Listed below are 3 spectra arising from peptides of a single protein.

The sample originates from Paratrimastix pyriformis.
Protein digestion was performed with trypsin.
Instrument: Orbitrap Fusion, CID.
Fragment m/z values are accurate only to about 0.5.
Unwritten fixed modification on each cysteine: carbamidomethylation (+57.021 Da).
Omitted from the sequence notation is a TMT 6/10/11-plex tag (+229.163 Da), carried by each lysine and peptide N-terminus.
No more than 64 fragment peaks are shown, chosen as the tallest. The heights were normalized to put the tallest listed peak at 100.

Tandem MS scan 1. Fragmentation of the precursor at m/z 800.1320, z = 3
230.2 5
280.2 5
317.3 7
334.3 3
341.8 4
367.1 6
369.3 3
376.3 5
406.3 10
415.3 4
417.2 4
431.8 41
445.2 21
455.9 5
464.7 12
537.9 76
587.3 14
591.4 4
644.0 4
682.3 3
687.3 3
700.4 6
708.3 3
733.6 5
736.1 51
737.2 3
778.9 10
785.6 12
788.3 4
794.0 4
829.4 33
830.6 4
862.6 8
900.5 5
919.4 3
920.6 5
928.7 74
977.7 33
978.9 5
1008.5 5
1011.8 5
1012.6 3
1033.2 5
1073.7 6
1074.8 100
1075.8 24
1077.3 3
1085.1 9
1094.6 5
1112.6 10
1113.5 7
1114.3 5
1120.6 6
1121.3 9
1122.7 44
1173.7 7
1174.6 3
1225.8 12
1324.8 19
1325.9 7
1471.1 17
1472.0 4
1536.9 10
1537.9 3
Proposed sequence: SQPGTEVPSLVPDEKK 0.99
Peak assignments:
376.3,y1
733.6,y2
862.6,y3
431.8,y3^2+
977.7,y4
1074.8,y5
537.9,y5^2+
1173.7,y6
587.3,y6^2+
644.0,y7^2+
1471.1,y9
736.1,y9^2+
785.6,y10^2+
317.3,b1
445.2,b2
700.4,b5
829.4,b6
928.7,b7
464.7,b7^2+
1112.6,b9
1225.8,b10
1324.8,b11
1536.9,b13
682.3,b5-18
1094.6,b9-18
417.2,a2
1075.8,y5 13C
1113.5,b9 13C
1174.6,y6 13C
1325.9,b11 13C
1472.0,y9 13C
1537.9,b13 13C

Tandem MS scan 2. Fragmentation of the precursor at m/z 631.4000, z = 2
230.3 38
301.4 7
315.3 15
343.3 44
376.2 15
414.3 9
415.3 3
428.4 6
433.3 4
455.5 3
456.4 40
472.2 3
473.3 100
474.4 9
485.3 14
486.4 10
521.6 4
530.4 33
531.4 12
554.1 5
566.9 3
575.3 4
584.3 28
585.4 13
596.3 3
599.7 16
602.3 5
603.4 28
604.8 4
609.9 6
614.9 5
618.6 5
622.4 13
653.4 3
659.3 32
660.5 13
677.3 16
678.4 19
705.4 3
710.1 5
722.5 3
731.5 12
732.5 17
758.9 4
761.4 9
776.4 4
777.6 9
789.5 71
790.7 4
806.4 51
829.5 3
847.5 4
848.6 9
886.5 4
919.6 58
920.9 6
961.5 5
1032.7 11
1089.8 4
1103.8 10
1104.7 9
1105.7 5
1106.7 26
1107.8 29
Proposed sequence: IIFGEPK 0.99
Peak assignments:
376.2,y1
473.3,y2
602.3,y3
659.3,y4
806.4,y5
919.6,y6
343.3,b1
456.4,b2
603.4,b3
789.5,b5
886.5,b6
584.3,y3-18
315.3,a1
428.4,a2
575.3,a3
622.4,parent-18^2+
474.4,y2 13C
790.7,b5 13C

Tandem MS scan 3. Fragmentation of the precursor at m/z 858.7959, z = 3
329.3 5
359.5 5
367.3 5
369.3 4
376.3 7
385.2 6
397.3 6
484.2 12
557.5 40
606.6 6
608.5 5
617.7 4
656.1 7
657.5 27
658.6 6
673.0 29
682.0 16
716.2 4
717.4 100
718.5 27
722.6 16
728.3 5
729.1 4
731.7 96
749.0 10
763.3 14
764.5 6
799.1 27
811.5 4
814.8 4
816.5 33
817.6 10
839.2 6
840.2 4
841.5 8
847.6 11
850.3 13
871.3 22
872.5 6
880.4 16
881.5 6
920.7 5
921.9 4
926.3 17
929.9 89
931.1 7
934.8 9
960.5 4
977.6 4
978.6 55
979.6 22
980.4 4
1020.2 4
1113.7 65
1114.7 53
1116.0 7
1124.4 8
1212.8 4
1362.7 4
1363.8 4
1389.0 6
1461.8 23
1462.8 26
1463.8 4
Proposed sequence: DFSALSQPGTEVPSLVPDEK 0.99
Peak assignments:
376.3,y1
717.4,y4
816.5,y5
1113.7,y8
557.5,y8^2+
1212.8,y9
799.1,y13^2+
763.3,b5
978.6,b7
1362.7,b11
682.0,b11^2+
1461.8,b12
731.7,b12^2+
880.4,b15^2+
929.9,b16^2+
960.5,b7-18
608.5,b10-18^2+
673.0,b11-18^2+
871.3,b15-18^2+
920.7,b16-18^2+
718.5,y4 13C
764.5,b5 13C
817.6,y5 13C
979.6,b7 13C
1114.7,y8 13C
1462.8,b12 13C

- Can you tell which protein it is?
  Nascent polypeptide-associated complex subunit alpha (PAPYR_5623, A0ABQ8UHE0).

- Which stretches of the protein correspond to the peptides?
  IIFGEPK (108-114), DFSALSQPGTEVPSLVPDEK (134-153), SQPGTEVPSLVPDEKK (139-154).

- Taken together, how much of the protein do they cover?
  Together they cover 28 out of 213 residues (13%).